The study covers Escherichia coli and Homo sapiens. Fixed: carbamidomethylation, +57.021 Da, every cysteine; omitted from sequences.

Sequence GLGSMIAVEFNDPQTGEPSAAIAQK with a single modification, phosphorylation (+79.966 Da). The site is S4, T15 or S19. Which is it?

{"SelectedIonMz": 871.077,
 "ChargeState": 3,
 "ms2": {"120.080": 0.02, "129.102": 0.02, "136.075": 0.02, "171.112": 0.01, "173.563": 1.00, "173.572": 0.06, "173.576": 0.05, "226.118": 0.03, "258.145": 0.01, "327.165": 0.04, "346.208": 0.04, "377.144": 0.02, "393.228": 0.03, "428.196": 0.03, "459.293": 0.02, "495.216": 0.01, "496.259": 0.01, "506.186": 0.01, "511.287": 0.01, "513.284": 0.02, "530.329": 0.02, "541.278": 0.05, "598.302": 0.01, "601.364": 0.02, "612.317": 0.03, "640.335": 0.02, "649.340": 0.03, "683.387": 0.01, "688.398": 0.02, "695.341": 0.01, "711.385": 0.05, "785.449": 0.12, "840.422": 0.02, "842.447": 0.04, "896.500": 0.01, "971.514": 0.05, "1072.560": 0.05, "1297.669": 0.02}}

Site: S4. Peptide: GLGS[Phospho]MIAVEFNDPQTGEPSAAIAQK. y13++ at 649.340, y11 at 1072.560 and y13 at 1297.669: consistent with S4, not with T15. Looking at y8 at 785.449, y10 at 971.514 and y11 at 1072.560, the match is with S4, not with S19.

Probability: 99%
Fragment ions: 120.080 immonium F, 129.102 y1-H2O, 171.112 b2, 258.145 y2-NH3, 327.165 internal PQT, 346.208 y3, 377.144 internal FND, 393.228 y8++, 428.196 b5-H3PO4, 459.293 y4, 506.186 internal EFND, 511.287 internal PSAAIA, 530.329 y5, 541.278 b6-H3PO4, 601.364 y6, 612.317 b7-H3PO4, 640.335 y13-H2O++, 649.340 y13++, 688.398 y7, 711.385 b8-H3PO4, 785.449 y8, 840.422 b9-H3PO4, 971.514 y10, 1072.560 y11, 1297.669 y13